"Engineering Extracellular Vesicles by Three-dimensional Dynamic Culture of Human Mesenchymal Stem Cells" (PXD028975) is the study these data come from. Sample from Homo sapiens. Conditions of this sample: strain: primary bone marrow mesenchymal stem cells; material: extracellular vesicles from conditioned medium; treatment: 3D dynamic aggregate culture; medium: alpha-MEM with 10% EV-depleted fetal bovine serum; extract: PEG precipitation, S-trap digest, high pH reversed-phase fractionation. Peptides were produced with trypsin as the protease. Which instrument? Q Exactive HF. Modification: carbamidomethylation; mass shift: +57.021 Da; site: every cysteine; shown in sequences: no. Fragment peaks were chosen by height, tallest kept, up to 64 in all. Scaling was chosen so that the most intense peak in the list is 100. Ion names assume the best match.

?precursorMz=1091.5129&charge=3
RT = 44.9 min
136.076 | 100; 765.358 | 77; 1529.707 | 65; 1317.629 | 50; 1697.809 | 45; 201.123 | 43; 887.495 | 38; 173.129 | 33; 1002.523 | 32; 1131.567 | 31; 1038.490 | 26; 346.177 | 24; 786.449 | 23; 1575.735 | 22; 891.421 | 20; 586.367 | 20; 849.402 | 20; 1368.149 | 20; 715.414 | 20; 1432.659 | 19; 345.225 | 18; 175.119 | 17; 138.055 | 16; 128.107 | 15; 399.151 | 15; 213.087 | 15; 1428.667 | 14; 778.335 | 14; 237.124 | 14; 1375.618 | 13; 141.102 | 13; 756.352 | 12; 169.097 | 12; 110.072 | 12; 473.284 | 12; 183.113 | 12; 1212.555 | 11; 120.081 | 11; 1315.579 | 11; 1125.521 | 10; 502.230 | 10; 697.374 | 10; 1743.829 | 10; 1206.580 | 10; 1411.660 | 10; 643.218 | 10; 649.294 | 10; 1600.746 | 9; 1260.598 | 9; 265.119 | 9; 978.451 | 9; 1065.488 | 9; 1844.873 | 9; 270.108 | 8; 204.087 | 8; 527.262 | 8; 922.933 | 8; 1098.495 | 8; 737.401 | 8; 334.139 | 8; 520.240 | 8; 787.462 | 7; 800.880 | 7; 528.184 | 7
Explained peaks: none made
Candidate: no peptide assigned